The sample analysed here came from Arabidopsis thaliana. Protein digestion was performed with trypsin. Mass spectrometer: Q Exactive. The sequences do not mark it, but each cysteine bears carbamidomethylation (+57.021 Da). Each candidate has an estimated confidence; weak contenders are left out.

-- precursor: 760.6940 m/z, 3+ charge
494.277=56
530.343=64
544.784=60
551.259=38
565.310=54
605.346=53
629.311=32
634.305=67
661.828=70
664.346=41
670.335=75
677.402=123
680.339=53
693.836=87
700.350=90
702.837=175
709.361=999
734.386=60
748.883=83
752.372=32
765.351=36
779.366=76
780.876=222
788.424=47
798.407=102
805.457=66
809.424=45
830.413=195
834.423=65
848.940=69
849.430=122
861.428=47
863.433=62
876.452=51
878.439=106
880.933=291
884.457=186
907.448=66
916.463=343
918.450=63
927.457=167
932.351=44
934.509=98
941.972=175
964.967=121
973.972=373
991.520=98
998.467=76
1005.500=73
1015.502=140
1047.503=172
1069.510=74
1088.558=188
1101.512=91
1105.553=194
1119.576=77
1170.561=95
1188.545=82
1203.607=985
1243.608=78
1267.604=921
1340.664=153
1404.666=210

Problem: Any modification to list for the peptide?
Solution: Yes, it is modified: oxidation on M20.

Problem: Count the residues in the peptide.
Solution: The peptide has 21 residues.

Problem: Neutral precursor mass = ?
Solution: 2279.060 Da. Working: subtract the proton mass 1.00728 from the m/z, then multiply by 3.

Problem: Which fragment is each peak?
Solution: 1203.607 y11-CH4SO, 1267.604 y11, 973.972 y18 2+, 916.463 y17 2+, 880.933 y16 2+, 780.876 y14 2+, 1404.666 y12, 830.413 y15 2+, 884.457 y17-CH4SO 2+, 702.837 y12 2+, 941.972 y18-CH4SO 2+, 1047.503 y19 2+, 1340.664 y12-CH4SO, 1015.502 y19-CH4SO 2+, 964.967 y18-H2O 2+, 1170.561 y10, 693.836 y12-H2O 2+, 748.883 y14-CH4SO 2+, 998.467 y8, 1069.510 y9, 1005.500 y9-CH4SO, 848.940 y16-CH4SO 2+, 634.305 y11 2+, 907.448 y17-H2O 2+, 863.433 y7-CH4SO, 734.386 y6-CH4SO, 605.346 y5-CH4SO, 752.372 y13 2+

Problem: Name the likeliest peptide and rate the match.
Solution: ADFDATVGVHPTAAEEFVTM(ox)R, high, 99%

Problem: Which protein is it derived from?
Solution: Glutathione reductase, chloroplastic (EMB2360, P42770), residues 520 to 540 (not unique: other genes encoding it, 2).